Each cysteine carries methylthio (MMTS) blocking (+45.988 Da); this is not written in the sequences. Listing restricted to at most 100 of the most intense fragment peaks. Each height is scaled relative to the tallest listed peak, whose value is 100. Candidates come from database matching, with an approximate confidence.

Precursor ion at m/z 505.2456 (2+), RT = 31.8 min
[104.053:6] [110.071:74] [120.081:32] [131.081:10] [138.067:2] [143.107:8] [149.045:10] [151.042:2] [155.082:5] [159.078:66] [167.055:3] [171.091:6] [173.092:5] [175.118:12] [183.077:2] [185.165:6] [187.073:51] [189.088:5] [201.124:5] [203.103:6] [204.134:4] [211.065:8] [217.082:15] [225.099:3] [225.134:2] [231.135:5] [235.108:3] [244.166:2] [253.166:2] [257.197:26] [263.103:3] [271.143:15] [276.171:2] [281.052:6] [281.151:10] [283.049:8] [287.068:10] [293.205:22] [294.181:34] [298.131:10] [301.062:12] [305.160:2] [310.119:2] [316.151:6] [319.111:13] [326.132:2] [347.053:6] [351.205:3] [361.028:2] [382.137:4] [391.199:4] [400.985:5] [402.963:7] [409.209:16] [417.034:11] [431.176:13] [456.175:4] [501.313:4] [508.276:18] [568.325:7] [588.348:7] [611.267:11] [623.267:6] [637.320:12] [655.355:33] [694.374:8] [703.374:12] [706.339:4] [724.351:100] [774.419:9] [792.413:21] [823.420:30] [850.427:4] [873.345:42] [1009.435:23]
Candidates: {"DAVSEVDFK": "very strong, 99%"}
Modifications: none; Formula: C44H68N10O17; Monoisotopic mass: 1008.4764 Da; Error: +0.3 ppm; Explained intensity: 40%; Order not shown by the fragments: D1-A2, F8-K9
Matched peaks: {"y2": 294.181, "y3": 409.209, "y4": 508.276, "y5": 637.320, "y6": 724.351, "y7": 823.420, "b2": 187.073, "y2-H2O": 276.171, "y3-H2O": 391.199, "y6-H2O": 706.339, "a2": 159.078, "int. VSE": 316.151, "int. SEVD": 431.176, "immonium F": 120.081}

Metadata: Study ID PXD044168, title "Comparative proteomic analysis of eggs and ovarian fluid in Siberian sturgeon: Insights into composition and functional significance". Species: Acipenser baerii. Enzymatic digestion was performed using trypsin. The peptides were measured on Orbitrap Exploris 480.